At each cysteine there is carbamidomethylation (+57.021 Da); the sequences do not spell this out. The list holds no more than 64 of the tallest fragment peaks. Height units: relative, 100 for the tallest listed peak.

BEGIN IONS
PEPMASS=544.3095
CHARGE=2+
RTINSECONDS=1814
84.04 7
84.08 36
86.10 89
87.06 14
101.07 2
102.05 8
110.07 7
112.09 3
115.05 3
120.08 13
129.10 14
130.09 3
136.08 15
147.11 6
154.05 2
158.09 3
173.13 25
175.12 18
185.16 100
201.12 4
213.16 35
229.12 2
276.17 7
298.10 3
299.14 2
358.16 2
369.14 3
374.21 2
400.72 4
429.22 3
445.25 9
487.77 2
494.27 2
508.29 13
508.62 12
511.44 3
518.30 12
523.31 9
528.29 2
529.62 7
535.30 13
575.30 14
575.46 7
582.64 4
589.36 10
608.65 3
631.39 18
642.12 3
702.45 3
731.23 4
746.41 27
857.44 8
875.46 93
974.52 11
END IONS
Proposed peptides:
1. LVEDLK(+114.04)TR [0.95]
Modifications: a diglycine remnant of ubiquitin on K6
Chemical formula: C46H82N14O16
Calculated mass: 1086.6033 Da
Precursor mass error: +1.0 ppm
Explained intensity: 64%
Precursor neutral mass: 1086.604 Da
Residues the ladder does not order: none
Assignments: 84.04 [imm. E-H2O], 86.10 [imm. L/I], 102.05 [imm. E], 112.09 [imm. R-NH3], 158.09 [y1-NH3], 175.12 [y1], 185.16 [a2], 201.12 [internal VE-CO], 213.16 [b2], 229.12 [internal VE], 276.17 [y2], 358.16 [internal EDL], 429.22 [y6-H2O^2], 487.77 [y7^2], 518.30 [y3], 535.30 [prec-H2O^2], 631.39 [y4], 746.41 [y5], 857.44 [y6-H2O], 875.46 [y6], 974.52 [y7]

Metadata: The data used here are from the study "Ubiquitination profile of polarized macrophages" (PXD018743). The sample was prepared from Mus musculus. Experimental condition: material: macrophages; treatment: vehicle (PBS); extract: K-ε-GG ubiquitin remnant peptide enrichment. Enzyme: trypsin. The fragmentation method was HCD, and the measurements were made on Q Exactive.